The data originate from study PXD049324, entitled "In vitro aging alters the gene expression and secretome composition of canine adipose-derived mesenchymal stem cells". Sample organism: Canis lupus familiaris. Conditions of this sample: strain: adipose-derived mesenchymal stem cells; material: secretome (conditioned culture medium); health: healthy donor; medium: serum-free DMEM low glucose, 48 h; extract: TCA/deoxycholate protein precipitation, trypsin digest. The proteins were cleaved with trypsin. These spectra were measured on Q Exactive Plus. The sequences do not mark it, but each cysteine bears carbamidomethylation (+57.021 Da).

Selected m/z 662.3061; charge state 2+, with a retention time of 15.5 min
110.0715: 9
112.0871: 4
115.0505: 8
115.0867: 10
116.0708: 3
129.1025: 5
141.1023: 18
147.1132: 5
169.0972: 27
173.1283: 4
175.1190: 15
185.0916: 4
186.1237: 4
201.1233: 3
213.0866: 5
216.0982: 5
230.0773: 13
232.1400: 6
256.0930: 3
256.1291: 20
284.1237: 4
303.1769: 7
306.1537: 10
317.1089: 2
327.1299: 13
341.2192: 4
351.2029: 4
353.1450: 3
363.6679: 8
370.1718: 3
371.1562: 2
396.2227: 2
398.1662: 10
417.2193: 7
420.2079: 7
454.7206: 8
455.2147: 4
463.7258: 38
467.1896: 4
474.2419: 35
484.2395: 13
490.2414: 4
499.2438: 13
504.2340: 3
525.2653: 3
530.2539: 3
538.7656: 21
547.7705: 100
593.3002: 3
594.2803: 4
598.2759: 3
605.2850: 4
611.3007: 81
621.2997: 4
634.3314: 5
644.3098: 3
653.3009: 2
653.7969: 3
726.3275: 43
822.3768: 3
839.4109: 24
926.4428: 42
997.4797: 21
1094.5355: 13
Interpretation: GGDPASLDHGNAGR, probability 99%
Mods: none; Calculated monoisotopic mass: 1322.5963 Da; Explained intensity: 89%; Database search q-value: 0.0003; Source protein: Superoxide dismutase [Cu-Zn] (SOD3, A0A8C0M1P5); Location: 267-280; Observed mass: 1322.598 Da
Identified fragments: 110.0715 H immonium | 112.0871 R-NH3 immonium | 115.0505 b2 | 141.1023 int(PA-CO) | 169.0972 int(PA) | 173.1283 int(SL-CO) | 175.1190 y1 | 185.0916 int(DP-CO) | 201.1233 int(SL) | 213.0866 int(DP) | 230.0773 b3 | 232.1400 y2 | 256.1291 int(PAS) | 284.1237 int(DPA) | 303.1769 y3 | 327.1299 b4 | 363.6679 y7++ | 370.1718 a5 | 371.1562 int(DPAS) | 398.1662 b5 | 417.2193 y4 | 420.2079 y8++ | 454.7206 y9-H2O++ | 455.2147 y9-NH3++ | 463.7258 y9++ | 467.1896 b6-H2O | 474.2419 y5 | 484.2395 int(PASLD) | 490.2414 y10-H2O++ | 499.2438 y10++ | 538.7656 y11-H2O++ | 547.7705 y11++ | 594.2803 y6-NH3 | 605.2850 y12++ | 611.3007 y6 | 621.2997 int(PASLDH) | 653.3009 prec-H2O++ | 653.7969 prec-NH3++ | 726.3275 y7 | 839.4109 y8 | 926.4428 y9 | 997.4797 y10 | 1094.5355 y11